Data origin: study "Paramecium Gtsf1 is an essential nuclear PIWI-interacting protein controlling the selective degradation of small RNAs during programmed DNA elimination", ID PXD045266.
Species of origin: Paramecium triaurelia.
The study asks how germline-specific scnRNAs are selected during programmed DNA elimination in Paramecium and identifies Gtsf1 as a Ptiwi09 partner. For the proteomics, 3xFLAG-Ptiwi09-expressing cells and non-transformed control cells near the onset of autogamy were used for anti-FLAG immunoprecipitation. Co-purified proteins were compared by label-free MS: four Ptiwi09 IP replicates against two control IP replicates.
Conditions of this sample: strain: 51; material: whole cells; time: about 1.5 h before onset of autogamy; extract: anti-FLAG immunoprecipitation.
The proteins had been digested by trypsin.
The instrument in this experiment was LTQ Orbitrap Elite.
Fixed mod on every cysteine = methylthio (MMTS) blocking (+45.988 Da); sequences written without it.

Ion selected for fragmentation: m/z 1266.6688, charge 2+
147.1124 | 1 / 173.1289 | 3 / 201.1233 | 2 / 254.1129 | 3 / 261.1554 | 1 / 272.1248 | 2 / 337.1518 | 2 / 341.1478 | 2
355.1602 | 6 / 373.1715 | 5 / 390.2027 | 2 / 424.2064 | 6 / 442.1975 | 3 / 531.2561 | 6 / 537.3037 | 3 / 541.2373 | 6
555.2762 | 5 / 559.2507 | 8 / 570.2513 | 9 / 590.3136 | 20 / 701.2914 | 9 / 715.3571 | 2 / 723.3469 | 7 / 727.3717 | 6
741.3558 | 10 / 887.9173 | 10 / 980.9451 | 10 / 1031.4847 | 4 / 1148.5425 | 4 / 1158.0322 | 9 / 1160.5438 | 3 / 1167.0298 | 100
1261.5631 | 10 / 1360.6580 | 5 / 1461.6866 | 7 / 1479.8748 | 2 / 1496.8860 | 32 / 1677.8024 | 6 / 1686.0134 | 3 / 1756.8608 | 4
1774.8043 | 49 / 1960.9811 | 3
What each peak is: 147.1124 = y1, 261.1554 = y2, 537.3037 = y4, 1496.8860 = y13, 570.2513 = b5, 701.2914 = b6, 341.1478 = b3-NH3, 442.1975 = b4-NH3
Likeliest peptide: QTQTQ[Ammonia-loss]MFSTPPQQLILGIIYNK
Certainty: very low
Also possible: Q[Ammonia-loss]TQTQMFSTPPQQLILGIIYNK - very low; QTQ[Ammonia-loss]TQMFSTPPQQLILGIIYNK - very low
Measured neutral mass: 2531.323 Da